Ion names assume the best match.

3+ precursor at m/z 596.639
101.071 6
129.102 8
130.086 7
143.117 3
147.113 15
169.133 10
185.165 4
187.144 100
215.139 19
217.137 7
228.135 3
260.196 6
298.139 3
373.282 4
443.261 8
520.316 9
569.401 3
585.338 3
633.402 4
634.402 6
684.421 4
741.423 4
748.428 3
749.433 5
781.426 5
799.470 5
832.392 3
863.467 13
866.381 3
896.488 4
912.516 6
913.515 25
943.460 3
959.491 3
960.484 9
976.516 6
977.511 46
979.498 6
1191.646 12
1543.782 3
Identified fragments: y1+ +K (147.11); y4+ +PAQ (443.26); y6+ +AA (585.34); y8+ +GV (741.42); y15+ (1543.78); y1-H2O+ (129.10); y1-NH3+ (130.09); a2+ (217.14); imm Q (101.07)
Proposed sequence: LMADMDKELGVAAPAQK
Match probability: 90%
Calculated mass: 1786.8957 Da | Precursor neutral mass: 1786.895 Da

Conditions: The proteins underwent trypsin digestion. The software merged each recognised isotope cluster into one peak at charge 1.